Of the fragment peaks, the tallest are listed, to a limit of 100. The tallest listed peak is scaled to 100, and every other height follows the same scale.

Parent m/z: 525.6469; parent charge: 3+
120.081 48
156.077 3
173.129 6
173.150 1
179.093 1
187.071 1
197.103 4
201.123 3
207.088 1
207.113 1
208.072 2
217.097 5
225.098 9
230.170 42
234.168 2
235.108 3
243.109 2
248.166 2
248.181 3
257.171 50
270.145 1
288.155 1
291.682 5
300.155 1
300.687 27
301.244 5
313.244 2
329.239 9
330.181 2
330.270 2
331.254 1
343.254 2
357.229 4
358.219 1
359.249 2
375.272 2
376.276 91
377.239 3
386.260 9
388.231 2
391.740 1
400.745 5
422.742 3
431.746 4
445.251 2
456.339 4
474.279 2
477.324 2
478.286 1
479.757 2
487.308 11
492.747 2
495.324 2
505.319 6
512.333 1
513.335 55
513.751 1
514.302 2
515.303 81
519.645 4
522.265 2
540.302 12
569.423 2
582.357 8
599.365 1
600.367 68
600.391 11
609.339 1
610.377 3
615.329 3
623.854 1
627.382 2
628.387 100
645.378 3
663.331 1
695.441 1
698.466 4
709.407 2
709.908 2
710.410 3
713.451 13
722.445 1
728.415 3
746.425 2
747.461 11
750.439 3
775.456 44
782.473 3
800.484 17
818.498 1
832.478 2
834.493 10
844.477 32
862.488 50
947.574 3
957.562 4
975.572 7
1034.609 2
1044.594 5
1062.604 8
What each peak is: 376.276: y1 | 513.335: y2 | 257.171: y2^2 | 600.367: y3 | 300.687: y3^2 | 713.451: y4 | 357.229: y4^2 | 800.484: y5 | 400.745: y5^2 | 474.279: y6^2 | 623.854: y9^2 | 329.239: b1 | 386.260: b2 | 515.303: b3 | 628.387: b4 | 775.456: b5 | 862.488: b6 | 975.572: b7 | 1062.604: b8 | 359.249: y1-17 | 495.324: y2-18 | 582.357: y3-18 | 291.682: y3-18^2 | 695.441: y4-18 | 782.473: y5-18 | 391.740: y5-18^2 | 610.377: b4-18 | 844.477: b6-18 | 957.562: b7-18 | 1044.594: b8-18 | 301.244: a1 | 487.308: a3 | 600.391: a4 | 747.461: a5 | 834.493: a6 | 947.574: a7 | 1034.609: a8 | 519.645: precursor-18^3 | 173.129: SL-28 internal | 187.071: GE internal | 197.103: SH-28 internal | 201.123: SL internal | 207.088: SH-18 internal | 207.113: FS-28 internal | 217.097: FS-18 internal | 225.098: SH internal | 235.108: FS internal | 270.145: SLS-18 internal | 288.155: SLS internal | 300.155: GEL internal | 120.081: immonium F | 230.170: whole tag
Best candidate: [TMT6plex]-VGELFSLSHK[TMT6plex] (0.99)
Elemental formula: C67[13C]8H121N15[15N]2O19; Calculated monoisotopic mass: 1573.9234 Da; Share of listed intensity explained: 89%; Source protein: Muscle-specific protein 300 kDa (Msp300, M9MRD1); Protein positions: 10629-10638; Taxon: Drosophila melanogaster; Neutral mass: 1573.919 Da; Order not shown by the fragments: none

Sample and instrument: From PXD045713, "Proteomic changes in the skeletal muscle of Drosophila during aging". Material from Drosophila melanogaster was analysed. Recorded for this sample: run type: fraction series; strain: w1118; material: thorax (skeletal muscle), male; mixed conditions: age 1 week and 8 weeks; fraction: 11. Cleaved with trypsin. Data were collected with HCD fragmentation on Orbitrap Fusion.